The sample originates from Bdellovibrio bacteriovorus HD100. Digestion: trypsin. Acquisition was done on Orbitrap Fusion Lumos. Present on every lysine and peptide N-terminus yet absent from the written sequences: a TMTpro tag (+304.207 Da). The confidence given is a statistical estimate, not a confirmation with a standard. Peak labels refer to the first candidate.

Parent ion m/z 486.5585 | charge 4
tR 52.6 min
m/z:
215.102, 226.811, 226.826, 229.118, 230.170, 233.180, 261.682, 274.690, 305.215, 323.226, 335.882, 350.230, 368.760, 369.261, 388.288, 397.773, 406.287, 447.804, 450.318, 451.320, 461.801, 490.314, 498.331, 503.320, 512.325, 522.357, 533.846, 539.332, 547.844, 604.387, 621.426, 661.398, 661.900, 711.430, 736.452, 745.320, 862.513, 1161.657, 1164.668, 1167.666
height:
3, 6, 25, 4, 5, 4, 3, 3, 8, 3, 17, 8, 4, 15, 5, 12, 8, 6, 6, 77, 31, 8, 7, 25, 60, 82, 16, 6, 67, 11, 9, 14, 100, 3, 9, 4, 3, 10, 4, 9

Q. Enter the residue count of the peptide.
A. 10 residues.

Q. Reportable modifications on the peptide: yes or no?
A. Modifications to report: none.

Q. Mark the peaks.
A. int(DV) = 215.102; int(LD) = 229.118; y2^2 = 261.682; intact tag = 305.215; b1^2 = 369.261; b2^2 = 397.773; y1 = 451.320; b3^2 = 461.801; b4-H2O^2 = 503.320; b4^2 = 512.325; y2 = 522.357; b5-NH3^2 = 539.332; b5^2 = 547.844; b6^2 = 604.387; y3 = 621.426; b7^2 = 661.900; b8^2 = 711.430; y4 = 736.452

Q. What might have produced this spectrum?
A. KGQTALDVAK [high, 99%]

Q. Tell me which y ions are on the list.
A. y1, y2, y3 and y4.

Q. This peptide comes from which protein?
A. Uncharacterized protein (Bd3460, Q6MHS9), residues 196 to 205.

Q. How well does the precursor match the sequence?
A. Referenced to the computed m/z of 486.5581, the error is +0.8 ppm.

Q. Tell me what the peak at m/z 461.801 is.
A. Peak at m/z 461.801, assigned b3^2: the first 3 residues (KGQ), charge 2+.